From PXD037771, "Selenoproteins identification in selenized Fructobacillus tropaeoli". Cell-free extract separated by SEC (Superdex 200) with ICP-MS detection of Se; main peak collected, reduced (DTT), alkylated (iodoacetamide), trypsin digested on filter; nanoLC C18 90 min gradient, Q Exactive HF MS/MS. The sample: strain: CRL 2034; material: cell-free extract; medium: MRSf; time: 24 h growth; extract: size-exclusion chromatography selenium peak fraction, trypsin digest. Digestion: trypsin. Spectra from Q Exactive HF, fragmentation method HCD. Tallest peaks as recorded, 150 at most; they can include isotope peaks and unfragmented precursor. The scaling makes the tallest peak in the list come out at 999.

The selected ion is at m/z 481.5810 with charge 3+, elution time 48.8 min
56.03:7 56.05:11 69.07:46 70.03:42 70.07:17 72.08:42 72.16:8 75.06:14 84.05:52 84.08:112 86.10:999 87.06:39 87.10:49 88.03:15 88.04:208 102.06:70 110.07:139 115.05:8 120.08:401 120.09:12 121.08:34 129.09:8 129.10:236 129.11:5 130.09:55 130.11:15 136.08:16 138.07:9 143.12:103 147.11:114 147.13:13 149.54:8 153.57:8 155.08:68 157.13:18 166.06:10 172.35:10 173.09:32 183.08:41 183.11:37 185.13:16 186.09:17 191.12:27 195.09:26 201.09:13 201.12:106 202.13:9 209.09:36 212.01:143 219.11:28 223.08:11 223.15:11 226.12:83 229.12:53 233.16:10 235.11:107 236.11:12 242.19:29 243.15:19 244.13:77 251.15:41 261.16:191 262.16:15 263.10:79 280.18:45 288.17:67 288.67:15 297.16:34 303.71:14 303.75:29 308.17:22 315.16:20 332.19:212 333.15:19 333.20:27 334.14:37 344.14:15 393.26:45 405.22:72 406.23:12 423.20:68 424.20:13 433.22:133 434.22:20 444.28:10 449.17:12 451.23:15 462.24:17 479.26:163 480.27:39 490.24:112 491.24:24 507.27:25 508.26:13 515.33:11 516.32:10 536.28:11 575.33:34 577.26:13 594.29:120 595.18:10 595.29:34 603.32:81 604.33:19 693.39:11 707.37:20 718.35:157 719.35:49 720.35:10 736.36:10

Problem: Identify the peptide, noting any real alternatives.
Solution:
* EALHGIDLDFANK (confidence 99%)

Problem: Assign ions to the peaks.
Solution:
y1+: 147.11
y2+: 261.16
y3+: 332.19
y4+: 479.26
y5+: 594.29
y6+: 707.37
b2+: 201.09
b4+: 451.23
b4++: 226.12
b7+: 736.36
y1-H2O+: 129.10
y1-NH3+: 130.09
y2-H2O+: 243.15
y2-NH3+: 244.13
y3-NH3+: 315.16
y5-NH3+: 577.26
b2-H2O+: 183.08
b4-H2O+: 433.22
b5-H2O+: 490.24
b6-H2O+: 603.32
b7-H2O+: 718.35
a1+: 102.06
a2+: 173.09
int(AL-CO): 157.13
int(AL): 185.13
int(AN): 186.09
int(FA-CO): 191.12
int(HG): 195.09
int(ID-CO): 201.12
int(FA): 219.11
int(LH-CO): 223.15
int(ID): 229.12
int(DF-CO): 235.11
int(LH): 251.15
int(DF): 263.10
int(LHG): 308.17
int(FAN): 333.15
int(DFA): 334.14
int(DLD): 344.14
int(HGID): 423.20
imm(E-H2O): 84.05
imm(K-NH3): 84.08
imm(L/I): 86.10
imm(N): 87.06
imm(D): 88.04
imm(H): 110.07
imm(F): 120.08
imm(L/I) isotope: 87.10
imm(F) isotope: 121.08
y1-H2O+ isotope: 130.11
int(ID-CO) isotope: 202.13
int(DF-CO) isotope: 236.11
y2+ isotope: 262.16
y3+ isotope: 333.20
int(HGID) isotope: 424.20
b4-H2O+ isotope: 434.22
y4+ isotope: 480.27
b5-H2O+ isotope: 491.24
y5+ isotope: 595.29
b6-H2O+ isotope: 604.33
b7-H2O+ isotope: 719.35
b7-H2O+ 2nd isotope: 720.35

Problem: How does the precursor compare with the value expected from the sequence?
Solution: The deviation from the calculated m/z of 481.5807 is +0.7 ppm.

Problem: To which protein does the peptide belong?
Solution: Phosphate ABC transporter ATP-binding protein (FTRO_0013600, A0A3F3HDN4), residues 22 to 34; it is shared, with other genes numbering 1.

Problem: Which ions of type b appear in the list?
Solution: b2, b4 and b7.

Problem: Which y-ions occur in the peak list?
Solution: y1, y2, y3, y4, y5 and y6.